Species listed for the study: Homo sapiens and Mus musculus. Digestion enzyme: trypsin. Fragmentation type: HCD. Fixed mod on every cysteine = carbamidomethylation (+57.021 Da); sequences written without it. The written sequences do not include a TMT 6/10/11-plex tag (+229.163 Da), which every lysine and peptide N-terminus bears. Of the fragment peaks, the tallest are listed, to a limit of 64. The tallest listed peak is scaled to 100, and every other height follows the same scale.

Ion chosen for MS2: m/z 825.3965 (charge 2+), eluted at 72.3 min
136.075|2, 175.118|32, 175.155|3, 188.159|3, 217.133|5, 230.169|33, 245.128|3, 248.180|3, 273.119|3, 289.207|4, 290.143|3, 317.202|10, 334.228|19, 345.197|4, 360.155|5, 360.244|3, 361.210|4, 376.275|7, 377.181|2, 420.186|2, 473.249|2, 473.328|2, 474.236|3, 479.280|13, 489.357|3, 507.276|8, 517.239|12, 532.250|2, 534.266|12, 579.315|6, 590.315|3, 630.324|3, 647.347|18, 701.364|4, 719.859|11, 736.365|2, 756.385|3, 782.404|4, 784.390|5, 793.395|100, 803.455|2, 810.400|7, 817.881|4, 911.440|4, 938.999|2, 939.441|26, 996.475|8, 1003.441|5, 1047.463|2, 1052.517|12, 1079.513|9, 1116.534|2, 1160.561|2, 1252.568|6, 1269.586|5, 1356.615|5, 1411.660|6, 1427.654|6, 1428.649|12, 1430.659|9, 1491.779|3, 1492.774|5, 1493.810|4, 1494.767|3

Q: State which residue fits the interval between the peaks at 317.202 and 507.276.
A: The gap is 190.074, which matches tryptophan (W) with oxidation to kynurenine, residue mass 190.074.

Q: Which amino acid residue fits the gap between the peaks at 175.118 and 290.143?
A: With a residue mass of 115.027, aspartate (D) matches the gap of 115.025.

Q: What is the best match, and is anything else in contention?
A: SW(kyn)M(ox)GYELPFDR
Match probability: 90%
Also possible: -

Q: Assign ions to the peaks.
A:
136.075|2 imm. Y, 175.118|32 y1, 175.155|3 ?, 188.159|3 ?, 217.133|5 ?, 230.169|33 cleaved tag, 245.128|3 ?, 248.180|3 ?, 273.119|3 y2-17, 289.207|4 a1, 290.143|3 y2, 317.202|10 b1, 334.228|19 ?, 345.197|4 ?, 360.155|5 internal PFD, 360.244|3 ?, 361.210|4 ?, 376.275|7 ?, 377.181|2 ?, 420.186|2 y3-17, 473.249|2 ?, 473.328|2 ?, 474.236|3 ?, 479.280|13 a2, 489.357|3 ?, 507.276|8 b2, 517.239|12 y4-17, 532.250|2 ?, 534.266|12 y4, 579.315|6 ?, 590.315|3 b3-64, 630.324|3 y5-17, 647.347|18 y5, 701.364|4 ?, 719.859|11 ?, 736.365|2 ?, 756.385|3 ?, 782.404|4 ?, 784.390|5 ?, 793.395|100 prec-64^2, 803.455|2 ?, 810.400|7 b5-64, 817.881|4 ?, 911.440|4 ?, 938.999|2 ?, 939.441|26 y7, 996.475|8 y8, 1003.441|5 b6, 1047.463|2 ?, 1052.517|12 b7-64, 1079.513|9 y9-64, 1116.534|2 b7, 1160.561|2 ?, 1252.568|6 ?, 1269.586|5 y10-64, 1356.615|5 ?, 1411.660|6 b10-64, 1427.654|6 ?, 1428.649|12 ?, 1430.659|9 ?, 1491.779|3 ?, 1492.774|5 ?, 1493.810|4 ?, 1494.767|3 ?

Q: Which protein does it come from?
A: Holocytochrome c-type synthase (HCCS, P53701, Homo sapiens), residues 200 to 210 (shared; other genes: 1).